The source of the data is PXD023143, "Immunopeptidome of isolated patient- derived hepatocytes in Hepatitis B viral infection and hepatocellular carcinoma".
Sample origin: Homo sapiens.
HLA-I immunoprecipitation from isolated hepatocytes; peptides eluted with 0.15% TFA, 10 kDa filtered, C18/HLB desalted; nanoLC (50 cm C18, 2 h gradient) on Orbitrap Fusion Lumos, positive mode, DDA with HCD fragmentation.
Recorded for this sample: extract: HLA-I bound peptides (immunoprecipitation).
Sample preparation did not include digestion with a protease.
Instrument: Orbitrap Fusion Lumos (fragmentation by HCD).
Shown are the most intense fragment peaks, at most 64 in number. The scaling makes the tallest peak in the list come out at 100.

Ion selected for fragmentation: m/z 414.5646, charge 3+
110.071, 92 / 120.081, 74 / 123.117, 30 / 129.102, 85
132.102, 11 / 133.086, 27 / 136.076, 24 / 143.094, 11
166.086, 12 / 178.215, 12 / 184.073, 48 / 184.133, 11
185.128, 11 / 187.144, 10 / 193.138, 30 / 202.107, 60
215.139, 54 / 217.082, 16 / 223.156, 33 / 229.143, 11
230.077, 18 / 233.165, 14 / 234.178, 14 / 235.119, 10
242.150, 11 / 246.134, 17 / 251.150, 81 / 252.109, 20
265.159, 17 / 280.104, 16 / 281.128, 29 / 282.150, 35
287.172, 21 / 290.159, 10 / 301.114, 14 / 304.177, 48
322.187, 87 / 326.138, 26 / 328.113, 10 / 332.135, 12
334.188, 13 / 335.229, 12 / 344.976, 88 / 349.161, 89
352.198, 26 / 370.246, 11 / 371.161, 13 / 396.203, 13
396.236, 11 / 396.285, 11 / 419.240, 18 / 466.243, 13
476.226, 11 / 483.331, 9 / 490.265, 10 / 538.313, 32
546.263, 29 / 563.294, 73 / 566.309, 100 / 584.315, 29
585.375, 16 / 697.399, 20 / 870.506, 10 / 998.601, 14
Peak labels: 215.139 -> y2 +PV, 352.198 -> y3 +H, 466.243 -> y4 +N, 563.294 -> y5 +P, 282.150 -> y5^2, 251.150 -> b2 +HL, 322.187 -> b3 +A, 419.240 -> b4 +P, 566.309 -> b5 +F, 334.188 -> y3-18, 546.263 -> y5-17, 304.177 -> b3-18, 223.156 -> a2, 538.313 -> a5, 185.128 -> internal LA, 235.119 -> internal HP, 252.109 -> internal NH, 349.161 -> internal PNH, 110.071 -> imm H, 120.081 -> imm F
Shortlist:
#1 HLAPFLPNHPV (prob. 99%)
Modified residues: none; Intensity explained: 51%; Measured neutral mass: 1240.672 Da